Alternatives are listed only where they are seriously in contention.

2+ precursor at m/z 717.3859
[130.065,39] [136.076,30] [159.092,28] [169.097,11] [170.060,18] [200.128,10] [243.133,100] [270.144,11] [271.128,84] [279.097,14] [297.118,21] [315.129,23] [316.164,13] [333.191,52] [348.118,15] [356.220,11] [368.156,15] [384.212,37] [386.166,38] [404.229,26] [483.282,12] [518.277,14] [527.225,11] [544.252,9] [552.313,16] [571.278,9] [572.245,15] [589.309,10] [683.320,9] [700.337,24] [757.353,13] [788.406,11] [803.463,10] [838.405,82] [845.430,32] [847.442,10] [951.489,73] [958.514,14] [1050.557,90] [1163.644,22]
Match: [+42.0106]-DIIVIGNDITYR
Confidence in the match: 35%
Not ruled out: something unlisted 65%
Ions assigned:
* 552.31 = y4
* 838.41 = y7
* 951.49 = y8
* 1050.56 = y9
* 1163.64 = y10
* 271.13 = b2
* 384.21 = b3
* 483.28 = b4
* 243.13 = a2
* 356.22 = a3
* 136.08 = immonium Y

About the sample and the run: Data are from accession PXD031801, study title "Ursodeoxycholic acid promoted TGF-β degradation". Biological source: Mus musculus. Recorded for this sample: strain: HEK293T; material: immunoprecipitate from cells. The proteins had been digested by trypsin. Acquisition details: instrument Orbitrap Fusion Lumos, fragmentation HCD.